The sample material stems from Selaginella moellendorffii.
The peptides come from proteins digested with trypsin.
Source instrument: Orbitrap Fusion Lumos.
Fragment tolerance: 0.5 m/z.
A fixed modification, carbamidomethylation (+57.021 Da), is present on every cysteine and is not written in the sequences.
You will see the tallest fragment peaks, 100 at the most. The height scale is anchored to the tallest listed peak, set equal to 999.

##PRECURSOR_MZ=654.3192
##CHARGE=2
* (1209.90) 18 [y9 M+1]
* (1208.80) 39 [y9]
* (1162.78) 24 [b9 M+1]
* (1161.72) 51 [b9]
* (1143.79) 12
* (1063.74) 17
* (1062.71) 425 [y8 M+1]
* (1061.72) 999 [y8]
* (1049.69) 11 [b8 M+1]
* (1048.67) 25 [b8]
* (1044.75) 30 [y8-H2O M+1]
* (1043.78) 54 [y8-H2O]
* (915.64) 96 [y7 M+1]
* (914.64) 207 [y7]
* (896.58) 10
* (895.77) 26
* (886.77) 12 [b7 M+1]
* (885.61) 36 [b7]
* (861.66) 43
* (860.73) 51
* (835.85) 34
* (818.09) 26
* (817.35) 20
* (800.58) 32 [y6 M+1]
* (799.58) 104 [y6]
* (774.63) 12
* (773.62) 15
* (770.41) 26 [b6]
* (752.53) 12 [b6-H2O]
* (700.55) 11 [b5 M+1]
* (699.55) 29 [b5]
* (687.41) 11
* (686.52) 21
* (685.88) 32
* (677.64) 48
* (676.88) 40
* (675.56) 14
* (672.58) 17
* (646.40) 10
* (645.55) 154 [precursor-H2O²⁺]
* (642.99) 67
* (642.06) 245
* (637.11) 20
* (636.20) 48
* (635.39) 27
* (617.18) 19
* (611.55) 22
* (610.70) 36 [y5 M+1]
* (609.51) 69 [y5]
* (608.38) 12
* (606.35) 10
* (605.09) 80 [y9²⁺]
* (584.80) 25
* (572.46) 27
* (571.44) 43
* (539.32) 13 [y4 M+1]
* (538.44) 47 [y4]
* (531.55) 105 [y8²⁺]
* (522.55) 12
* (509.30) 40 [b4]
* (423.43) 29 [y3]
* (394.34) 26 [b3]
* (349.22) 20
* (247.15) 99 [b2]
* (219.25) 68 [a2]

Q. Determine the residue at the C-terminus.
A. It is lysine (K).

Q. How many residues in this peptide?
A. A total of 10 residues.

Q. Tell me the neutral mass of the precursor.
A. Applying (m/z − 1.00728) × 2 yields 1306.624 Da.

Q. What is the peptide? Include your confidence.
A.
1. VFFDW(+3.99)ADYLK 0.90

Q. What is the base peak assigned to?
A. m/z 1061.72 is identified as y8, representing the last 8 residues (FDWADYLK), charge 1+.